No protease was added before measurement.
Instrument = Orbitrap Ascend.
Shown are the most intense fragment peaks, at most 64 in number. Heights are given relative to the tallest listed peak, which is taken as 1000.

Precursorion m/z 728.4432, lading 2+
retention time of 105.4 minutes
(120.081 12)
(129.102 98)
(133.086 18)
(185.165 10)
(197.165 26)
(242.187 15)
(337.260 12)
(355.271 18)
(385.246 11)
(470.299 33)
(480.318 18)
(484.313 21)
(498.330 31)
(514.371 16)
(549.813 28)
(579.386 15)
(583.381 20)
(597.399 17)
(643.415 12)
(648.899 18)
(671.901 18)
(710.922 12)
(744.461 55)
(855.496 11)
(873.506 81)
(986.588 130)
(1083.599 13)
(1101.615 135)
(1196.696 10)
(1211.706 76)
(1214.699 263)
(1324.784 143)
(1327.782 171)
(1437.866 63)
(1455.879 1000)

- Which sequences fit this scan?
  KLLDLETERILL, probability 99%

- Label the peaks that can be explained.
  514.371 y_4; 643.415 y_5; 744.461 y_6; 873.506 y_7; 986.588 y_8; 1101.615 y_9; 1214.699 y_10; 1327.782 y_11; 242.187 b_2; 355.271 b_3; 470.299 b_4; 583.381 b_5; 549.813 b_9++; 1211.706 b_10; 1324.784 b_11; 855.496 y_7-H2O; 1083.599 y_9-H2O; 1196.696 y_10-H2O; 337.260 b_3-H2O; 1455.879 precursor

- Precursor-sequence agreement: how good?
  The calculated value is m/z 728.4427, and the resulting error is +0.7 ppm.

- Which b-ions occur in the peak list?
  b2, b3, b4, b5, b9, b10 and b11.

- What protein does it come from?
  Golgin subfamily A member 4 (GOLGA4, Q13439), residues 827 to 838.